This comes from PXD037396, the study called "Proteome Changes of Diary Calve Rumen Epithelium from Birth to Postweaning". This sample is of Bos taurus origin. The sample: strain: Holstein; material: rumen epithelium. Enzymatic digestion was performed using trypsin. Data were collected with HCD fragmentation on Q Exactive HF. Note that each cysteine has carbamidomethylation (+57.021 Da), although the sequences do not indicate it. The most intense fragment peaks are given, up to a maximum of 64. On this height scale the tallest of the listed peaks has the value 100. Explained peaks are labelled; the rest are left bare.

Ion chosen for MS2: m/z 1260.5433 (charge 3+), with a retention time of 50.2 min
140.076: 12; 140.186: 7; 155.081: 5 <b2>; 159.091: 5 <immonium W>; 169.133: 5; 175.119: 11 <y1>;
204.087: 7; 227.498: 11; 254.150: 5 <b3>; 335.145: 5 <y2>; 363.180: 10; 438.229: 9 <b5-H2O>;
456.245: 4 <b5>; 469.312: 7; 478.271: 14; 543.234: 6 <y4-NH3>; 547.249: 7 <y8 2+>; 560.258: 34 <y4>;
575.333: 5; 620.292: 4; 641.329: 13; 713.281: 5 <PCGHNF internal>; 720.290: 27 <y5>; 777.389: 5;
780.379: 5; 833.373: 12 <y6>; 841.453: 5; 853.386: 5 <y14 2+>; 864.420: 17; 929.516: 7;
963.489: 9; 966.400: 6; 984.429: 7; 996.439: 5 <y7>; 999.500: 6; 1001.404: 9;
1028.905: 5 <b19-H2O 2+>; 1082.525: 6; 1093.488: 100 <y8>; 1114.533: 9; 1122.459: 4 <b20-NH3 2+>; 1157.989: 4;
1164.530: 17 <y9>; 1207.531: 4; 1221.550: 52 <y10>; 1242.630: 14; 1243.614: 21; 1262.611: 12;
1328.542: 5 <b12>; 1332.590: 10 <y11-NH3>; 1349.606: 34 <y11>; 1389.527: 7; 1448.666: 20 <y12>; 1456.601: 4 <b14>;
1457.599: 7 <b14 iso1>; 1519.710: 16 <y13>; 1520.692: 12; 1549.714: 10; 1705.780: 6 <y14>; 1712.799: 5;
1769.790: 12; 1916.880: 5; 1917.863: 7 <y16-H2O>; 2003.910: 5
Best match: GPVTTPCGHNFCGACLDETWAVQGAPYLCPQCR (confidence 0.99)
Modifications: only the fixed ones
Chemical formula: C160H239N47O50S5
Precursor error: -3.4 ppm
Bond coverage: 18 of 32
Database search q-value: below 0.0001
From protein: E3 ubiquitin/ISG15 ligase TRIM25 (TRIM25, A6QLA8)
Neutral mass: 3778.608 Da
Stretches of unproven order: G1-P2, P6-C12, G13-A14, C15-T19, P30-Q31